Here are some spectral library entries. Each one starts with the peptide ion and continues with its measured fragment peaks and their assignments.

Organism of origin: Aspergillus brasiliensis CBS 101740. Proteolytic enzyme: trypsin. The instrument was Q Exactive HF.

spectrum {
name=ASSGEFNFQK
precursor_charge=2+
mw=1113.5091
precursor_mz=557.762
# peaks
83.06 Th, 15
84.04 Th, 15 <imm. E-H2O>
84.08 Th, 36 <imm. K-NH3>
86.06 Th, 9
86.10 Th, 32
86.25 Th, 9
101.27 Th, 7
102.06 Th, 29 <imm. E>
107.74 Th, 8
110.07 Th, 12
113.07 Th, 48
117.07 Th, 16 <int SG-CO>
120.08 Th, 65 <imm. F>
128.71 Th, 7
129.07 Th, 12
129.10 Th, 67 <y_1-H2O>
130.05 Th, 9
130.09 Th, 38 <y_1-NH3>
131.08 Th, 100 <a_2>
136.08 Th, 7
141.07 Th, 22 <b_2-H2O>
145.06 Th, 36 <int SG>
147.08 Th, 27 <int SS-CO>
147.11 Th, 64 <y_1>
157.06 Th, 10 <int SS-H2O>
159.08 Th, 94 <b_2>
175.07 Th, 14 <int SS>
175.12 Th, 16
187.07 Th, 18 <int GE>
210.09 Th, 8
214.08 Th, 12
228.10 Th, 41 <b_3-H2O>
240.13 Th, 15
256.09 Th, 27 <int SGE-H2O>
257.16 Th, 20 <y_2-H2O>
258.14 Th, 29 <y_2-NH3>
261.20 Th, 7
262.12 Th, 38 <int FN>
274.10 Th, 33 <int SGE>
275.17 Th, 29 <y_2>
276.13 Th, 16 <int FQ>
302.30 Th, 8
422.24 Th, 34 <y_3>
519.25 Th, 16 <y_4-NH3>
536.28 Th, 37 <y_4>
643.32 Th, 16
644.37 Th, 12
665.25 Th, 8
666.32 Th, 12 <y_5-NH3>
682.28 Th, 12
683.35 Th, 98 <y_5>
707.84 Th, 8
812.39 Th, 24 <y_6>
869.41 Th, 54 <y_7>
939.41 Th, 10 <y_8-NH3>
956.44 Th, 54 <y_8>
1043.48 Th, 14 <y_9>
1085.25 Th, 8
}
P(correct): 0.99

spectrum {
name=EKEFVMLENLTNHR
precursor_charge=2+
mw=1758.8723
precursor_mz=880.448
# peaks
121.64 Th, 7
127.55 Th, 7
129.10 Th, 41
175.12 Th, 20 <y_1>
195.40 Th, 7
214.64 Th, 7
228.13 Th, 8 <int NL>
240.13 Th, 44 <b_2-H2O>
244.76 Th, 8
258.14 Th, 20 <b_2>
268.13 Th, 7
286.14 Th, 10
302.62 Th, 11
312.18 Th, 10 <y_2>
321.57 Th, 7
339.20 Th, 8
351.17 Th, 8
369.18 Th, 21 <b_3-H2O>
376.19 Th, 8 <int EFV>
387.19 Th, 23 <b_3>
407.70 Th, 7
409.25 Th, 8
527.27 Th, 20 <y_4>
534.25 Th, 10 <b_4>
616.31 Th, 8
633.32 Th, 10 <b_5>
754.39 Th, 23 <y_6>
795.69 Th, 7
865.42 Th, 10 <y_7-H2O>
871.43 Th, 11 <p-H2O++>
871.92 Th, 13 <p-NH3++>
883.44 Th, 49 <y_7>
996.52 Th, 49 <y_8>
1110.52 Th, 12 <y_9-NH3>
1127.56 Th, 100 <y_9>
1226.63 Th, 40 <y_10>
1227.61 Th, 22
1373.69 Th, 30 <y_11>
1461.66 Th, 12
1502.73 Th, 13 <y_12>
1503.73 Th, 18 <y_12 M+1>
}
P(correct): 0.99

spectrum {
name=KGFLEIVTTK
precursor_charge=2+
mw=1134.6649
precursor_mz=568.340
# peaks
84.04 Th, 8 <imm. E-H2O>
84.08 Th, 64 <imm. K-NH3>
86.10 Th, 57 <imm. L/I>
86.24 Th, 7
101.11 Th, 8 <a_1>
102.06 Th, 12 <imm. E>
102.64 Th, 6
107.73 Th, 9
108.91 Th, 6
110.07 Th, 12
120.08 Th, 34 <imm. F>
120.57 Th, 6
121.61 Th, 9
129.10 Th, 83 <y_1-H2O>
130.06 Th, 21
130.09 Th, 11 <y_1-NH3>
134.38 Th, 6
136.08 Th, 23
147.11 Th, 17 <y_1>
169.10 Th, 7 <b_2-NH3>
171.11 Th, 8
173.13 Th, 7
175.12 Th, 11
178.05 Th, 100
180.05 Th, 21
197.13 Th, 8
203.62 Th, 6
210.02 Th, 16
212.02 Th, 8
212.10 Th, 7
215.14 Th, 10
233.16 Th, 9
238.04 Th, 6
244.16 Th, 8
248.16 Th, 21 <y_2>
302.57 Th, 12
349.21 Th, 19 <y_3>
394.24 Th, 6 <b_7++>
535.72 Th, 6
690.40 Th, 10 <y_6>
816.47 Th, 16
888.52 Th, 8 <b_8>
950.56 Th, 6 <y_8>
1007.58 Th, 23 <y_9>
}
P(correct): 0.99

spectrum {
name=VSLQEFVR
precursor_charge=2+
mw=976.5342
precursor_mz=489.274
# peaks
70.07 Th, 11
72.08 Th, 83 <imm. V>
77.84 Th, 4
84.04 Th, 6 <imm. E-H2O>
86.09 Th, 7
86.10 Th, 100 <imm. L/I>
89.67 Th, 5
91.06 Th, 6
94.36 Th, 4
96.02 Th, 5
99.13 Th, 5
101.07 Th, 8 <imm. Q>
120.08 Th, 14 <imm. F>
121.63 Th, 6
129.10 Th, 8
131.12 Th, 7
136.07 Th, 6
157.13 Th, 12
159.11 Th, 25 <a_2>
167.05 Th, 4
169.10 Th, 6 <b_2-H2O>
173.13 Th, 18 <int SL-CO>
175.12 Th, 32 <y_1>
178.05 Th, 7
183.11 Th, 5 <int SL-H2O>
185.13 Th, 6
187.11 Th, 28 <b_2>
201.12 Th, 6 <int SL>
210.02 Th, 12
242.15 Th, 11 <int LQ>
282.18 Th, 9 <b_3-H2O>
302.60 Th, 24
329.18 Th, 5 <int SLQ>
330.67 Th, 5 <y_5-H2O++>
418.99 Th, 18
421.25 Th, 14 <y_3>
550.30 Th, 36 <y_4>
661.33 Th, 11 <y_5-NH3>
678.36 Th, 45 <y_5>
791.44 Th, 30 <y_6>
878.47 Th, 35 <y_7>
}
P(correct): 0.99